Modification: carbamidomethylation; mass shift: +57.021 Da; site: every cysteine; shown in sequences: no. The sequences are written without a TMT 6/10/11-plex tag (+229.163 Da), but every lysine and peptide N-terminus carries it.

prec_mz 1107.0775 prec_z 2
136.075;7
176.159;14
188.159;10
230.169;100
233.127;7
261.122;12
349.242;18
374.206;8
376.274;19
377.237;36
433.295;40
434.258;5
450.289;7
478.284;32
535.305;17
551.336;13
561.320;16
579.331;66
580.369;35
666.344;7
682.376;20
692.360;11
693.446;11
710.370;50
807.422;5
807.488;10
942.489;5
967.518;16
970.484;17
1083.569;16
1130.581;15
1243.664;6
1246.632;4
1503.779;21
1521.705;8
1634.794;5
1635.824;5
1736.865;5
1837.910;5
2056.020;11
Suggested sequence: FTTMPYLYCNIFGK (confidence 0.99)
Molecular formula: C99[13C]8H159N19[15N]2O25S2
Bond coverage: 13 of 13
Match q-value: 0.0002
Observed mass: 2212.140 Da
Residues the ladder does not order: none
Fragment assignments: 136.075 -> imm. Y | 230.169 -> tag ion | 233.127 -> internal-PY-28 | 261.122 -> internal-PY | 349.242 -> a1 | 374.206 -> internal-PYL | 376.274 -> y1 | 377.237 -> b1 | 433.295 -> y2 | 450.289 -> a2 | 478.284 -> b2 | 551.336 -> a3 | 561.320 -> b3-18 | 579.331 -> b3 | 580.369 -> y3 | 682.376 -> a4 | 692.360 -> b4-18 | 693.446 -> y4 | 710.370 -> b4 | 807.422 -> b5 | 807.488 -> y5 | 942.489 -> a6 | 967.518 -> y6 | 970.484 -> b6 | 1083.569 -> b7 | 1130.581 -> y7 | 1243.664 -> y8 | 1246.632 -> b8 | 1503.779 -> y10

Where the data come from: The sample was prepared from Nematostella vectensis. Conditions of this sample: material: decellularized mesoglea (extracellular matrix). Cleavage enzyme: trypsin. Source instrument: Q Exactive.